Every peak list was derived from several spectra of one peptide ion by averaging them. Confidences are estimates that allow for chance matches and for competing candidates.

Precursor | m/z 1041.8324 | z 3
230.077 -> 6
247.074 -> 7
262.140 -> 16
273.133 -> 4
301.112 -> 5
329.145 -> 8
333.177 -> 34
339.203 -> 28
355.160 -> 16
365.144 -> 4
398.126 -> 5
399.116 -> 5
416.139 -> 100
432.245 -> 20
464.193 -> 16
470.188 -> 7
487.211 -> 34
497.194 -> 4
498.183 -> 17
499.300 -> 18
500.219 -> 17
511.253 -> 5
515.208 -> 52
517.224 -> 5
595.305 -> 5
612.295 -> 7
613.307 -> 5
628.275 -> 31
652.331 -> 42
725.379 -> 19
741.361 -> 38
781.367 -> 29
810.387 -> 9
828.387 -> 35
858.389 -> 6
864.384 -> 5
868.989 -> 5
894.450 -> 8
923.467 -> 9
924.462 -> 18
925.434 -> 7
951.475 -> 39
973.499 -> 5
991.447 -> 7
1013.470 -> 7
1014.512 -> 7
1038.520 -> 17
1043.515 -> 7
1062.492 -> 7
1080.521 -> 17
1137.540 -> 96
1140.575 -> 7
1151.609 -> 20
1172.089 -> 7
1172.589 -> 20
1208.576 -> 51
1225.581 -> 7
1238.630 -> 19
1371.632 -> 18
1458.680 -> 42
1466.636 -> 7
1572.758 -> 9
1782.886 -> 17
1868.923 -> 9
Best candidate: DANDVPIQC[+57.0215]EISPLISYAGEGLEGYVADK
Match probability: 0.99
Formula: C136H211N33O49S | Monoisotopic mass: 3122.4754 Da | Bonds covered: 17 of 28 | Species: Mus musculus | Residues whose order the peaks leave open: D1-N3, P6-I11, S12-I15, D28-K29
Ion assignments: 230.077 -> int. ND; 262.140 -> y2; 301.112 -> b3; 329.145 -> int. NDV; 333.177 -> y3; 339.203 -> int. PIQ; 398.126 -> b4-H2O; 399.116 -> b4-NH3; 416.139 -> b4; 432.245 -> y4; 487.211 -> a5; 497.194 -> b5-H2O; 498.183 -> b5-NH3; 515.208 -> b5; 595.305 -> y5; 628.275 -> int. PIQC[+57.0215]E; 652.331 -> y6; 741.361 -> int. PIQC[+57.0215]EI; 781.367 -> y7; 894.450 -> y8; 951.475 -> y9; 1062.492 -> y10-H2O; 1080.521 -> y10; 1137.540 -> y11; 1208.576 -> y12; 1371.632 -> y13; 1458.680 -> y14; 1868.923 -> y18

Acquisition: This sample is of Mus musculus origin. Fragmentation was done with HCD.